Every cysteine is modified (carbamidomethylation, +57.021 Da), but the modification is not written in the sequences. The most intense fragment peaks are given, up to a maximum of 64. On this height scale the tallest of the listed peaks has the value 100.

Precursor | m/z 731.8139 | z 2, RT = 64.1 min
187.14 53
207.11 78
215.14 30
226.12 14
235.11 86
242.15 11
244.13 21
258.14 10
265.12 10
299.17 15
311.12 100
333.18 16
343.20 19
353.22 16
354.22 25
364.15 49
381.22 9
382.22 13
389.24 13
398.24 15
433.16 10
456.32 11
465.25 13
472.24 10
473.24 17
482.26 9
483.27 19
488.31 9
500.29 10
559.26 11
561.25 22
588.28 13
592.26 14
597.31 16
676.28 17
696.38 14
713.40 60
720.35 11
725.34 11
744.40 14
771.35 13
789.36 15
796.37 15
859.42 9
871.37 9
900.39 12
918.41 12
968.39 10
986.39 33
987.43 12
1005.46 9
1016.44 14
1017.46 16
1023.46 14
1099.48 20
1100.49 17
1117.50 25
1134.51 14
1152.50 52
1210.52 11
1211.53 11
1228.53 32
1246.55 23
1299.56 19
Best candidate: YAELDKDSTEYE 99%
PTMs: none
Monoisotopic mass: 1461.6147 Da
Mass error: -1.0 ppm
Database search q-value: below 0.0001
From protein: Small ribosomal subunit protein uS2 (rpsB, O67809)
Location: 263-274
Neutral mass: 1461.613 Da
Order taken from the database: D7-T9, Y11-E12
Peak identities:
207.11,a2
235.11,b2
244.13,internal DK
311.12,y2
364.15,b3
433.16,internal DSTE
472.24,internal LDKD
592.26,b5
720.35,b6
871.37,y7
968.39,y8-H2O
986.39,y8
1005.46,b9-H2O
1023.46,b9
1099.48,y9
1152.50,b10
1299.56,y11

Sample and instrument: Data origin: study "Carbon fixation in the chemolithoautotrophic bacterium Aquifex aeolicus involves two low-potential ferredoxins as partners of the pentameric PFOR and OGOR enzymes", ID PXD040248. organism=Aquifex aeolicus. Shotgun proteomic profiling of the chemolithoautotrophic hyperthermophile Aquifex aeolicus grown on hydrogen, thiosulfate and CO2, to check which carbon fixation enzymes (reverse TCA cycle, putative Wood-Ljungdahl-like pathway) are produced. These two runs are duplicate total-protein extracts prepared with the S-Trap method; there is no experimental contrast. Recorded for this sample: strain: VF5; material: cells; medium: SME mineral medium with thiosulfate under H2/CO2; time: late exponential phase; extract: total protein extract (5% SDS), S-Trap digestion. The proteins were cleaved with trypsin. Instrument: Q Exactive; fragmentation: HCD.